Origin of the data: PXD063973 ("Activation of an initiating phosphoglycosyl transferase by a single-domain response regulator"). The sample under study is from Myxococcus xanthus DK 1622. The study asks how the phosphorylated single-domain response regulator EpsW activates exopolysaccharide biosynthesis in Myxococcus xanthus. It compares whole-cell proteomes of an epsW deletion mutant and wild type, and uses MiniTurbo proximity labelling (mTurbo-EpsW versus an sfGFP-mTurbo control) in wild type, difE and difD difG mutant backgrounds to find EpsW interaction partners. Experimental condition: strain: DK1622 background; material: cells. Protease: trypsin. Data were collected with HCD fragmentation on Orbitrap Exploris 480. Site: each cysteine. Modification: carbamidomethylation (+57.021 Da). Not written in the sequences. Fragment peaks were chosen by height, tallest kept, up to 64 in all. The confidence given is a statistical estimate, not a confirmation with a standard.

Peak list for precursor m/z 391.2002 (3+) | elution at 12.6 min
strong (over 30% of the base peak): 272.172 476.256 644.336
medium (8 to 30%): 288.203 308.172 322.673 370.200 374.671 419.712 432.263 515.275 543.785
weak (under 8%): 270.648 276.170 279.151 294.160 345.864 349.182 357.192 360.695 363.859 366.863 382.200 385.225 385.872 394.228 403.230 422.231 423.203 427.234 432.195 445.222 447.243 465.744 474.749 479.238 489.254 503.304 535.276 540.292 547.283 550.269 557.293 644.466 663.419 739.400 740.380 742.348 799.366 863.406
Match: GYIGHPDASVR (high, 99%)
Modified residues: none | Calculated mass: 1170.5782 Da | Bond coverage: 5 of 10 | Source protein: HEAT repeat domain-containing protein (MXAN_7309, Q1CW01) | Position in protein: 429-439 | Precursor neutral mass: 1170.579 Da | Order not shown by the fragments: G1-Y2, G4-H5, A8-R11
Annotated peaks:
* 308.172 = IGH internal
* 322.673 = y6++
* 382.200 = y7-H2O++
* 419.712 = y8++
* 432.263 = y4
* 476.256 = y9++
* 547.283 = y5
* 644.336 = y6